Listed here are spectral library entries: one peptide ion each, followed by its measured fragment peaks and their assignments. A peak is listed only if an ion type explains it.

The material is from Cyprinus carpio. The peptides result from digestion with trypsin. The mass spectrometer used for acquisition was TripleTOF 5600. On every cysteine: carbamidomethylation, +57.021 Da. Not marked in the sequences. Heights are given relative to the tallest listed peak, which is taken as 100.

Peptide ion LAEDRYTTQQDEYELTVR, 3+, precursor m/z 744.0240
136.076; 18% = Y immonium | 157.133; 24% = a_2 | 175.118; 21% = y_1 | 185.126; 25% = b_2
375.234; 26% = y_3 | 488.321; 39% = y_4 | 617.357; 49% = y_5 | 849.407; 50% = b_7
909.462; 44% = y_7 | 1007.449; 17% = y_8-NH3 | 1024.479; 100% = y_8 | 1078.514; 21% = b_9
1152.551; 31% = y_9 | 1188.547; 21% = b_10-H2O | 1189.552; 75% = b_10-NH3
Assignment confidence: 0.99

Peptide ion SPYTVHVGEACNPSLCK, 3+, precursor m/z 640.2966
110.071; 15% = H immonium | 185.095; 35% = b_2 | 302.654; 21% = y_5²⁺ | 307.146; 31% = y_2
348.155; 16% = b_3 | 420.227; 26% = y_3 | 530.263; 15% = b_5-H2O | 586.312; 23% = y_5-H2O
604.310; 100% = y_5 | 718.367; 31% = y_6 | 786.383; 15% = y_14²⁺ | 859.396; 26% = y_15-NH3²⁺
1078.480; 15% = y_9 | 1135.487; 74% = y_10 | 1216.538; 21% = y_11-H2O | 1234.579; 11% = y_11
1734.796; 15% = y_15
Assignment confidence: 0.99